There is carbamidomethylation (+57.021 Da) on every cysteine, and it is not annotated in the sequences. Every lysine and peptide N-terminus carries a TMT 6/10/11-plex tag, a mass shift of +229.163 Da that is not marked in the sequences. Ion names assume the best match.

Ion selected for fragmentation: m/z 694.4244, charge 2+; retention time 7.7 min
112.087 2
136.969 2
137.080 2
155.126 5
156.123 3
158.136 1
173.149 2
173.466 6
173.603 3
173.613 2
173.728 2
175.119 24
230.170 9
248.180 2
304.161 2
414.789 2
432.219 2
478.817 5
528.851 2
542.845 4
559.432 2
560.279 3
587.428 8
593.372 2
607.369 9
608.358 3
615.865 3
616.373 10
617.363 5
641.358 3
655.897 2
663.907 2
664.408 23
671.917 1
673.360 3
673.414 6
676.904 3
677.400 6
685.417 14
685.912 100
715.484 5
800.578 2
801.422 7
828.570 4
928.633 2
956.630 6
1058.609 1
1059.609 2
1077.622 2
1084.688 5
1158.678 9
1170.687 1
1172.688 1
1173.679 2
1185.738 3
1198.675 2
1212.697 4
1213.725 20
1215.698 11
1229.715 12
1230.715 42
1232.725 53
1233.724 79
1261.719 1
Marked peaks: {"175.12": "y1 +R", "304.16": "y2 +E", "432.22": "y3 +Q", "560.28": "y4 +Q", "673.36": "y5 +L", "801.42": "y6 +Q", "587.43": "b1 +K", "715.48": "b2 +Q", "828.57": "b3 +L", "956.63": "b4 +Q", "478.82": "b4²⁺", "1084.69": "b5 +Q", "542.85": "b5²⁺", "1213.73": "b6 +E", "607.37": "b6²⁺", "559.43": "a1", "800.58": "a3", "928.63": "a4", "1185.74": "a6", "685.42": "parent-H2O²⁺", "685.91": "parent-NH3²⁺", "112.09": "R-NH3 immonium", "230.17": "whole tag"}
Rank 1: KQLQQER
P(correct): 0.99
Mods: only the fixed ones; Formula: C54[13C]8H108N16[15N]2O17; Calculated mass: 1386.8349 Da; Precursor mass error: -0.5 ppm; Backbone bonds with an ion: 6 of 6; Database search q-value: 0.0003; Order not shown by the fragments: none

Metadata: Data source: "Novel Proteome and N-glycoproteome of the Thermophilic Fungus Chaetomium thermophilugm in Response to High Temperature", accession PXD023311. The sample was obtained from Thermochaetoides thermophila. Recorded for this sample: strain: CGMCC 3.17990; material: mycelium; medium: CCM medium; time: 3 days growth; temperature: 30, 50 and 55 °C mixed in one TMT set; fraction: 13. Protein digestion was performed with trypsin. Recorded with HCD fragmentation (instrument: Q Exactive Plus).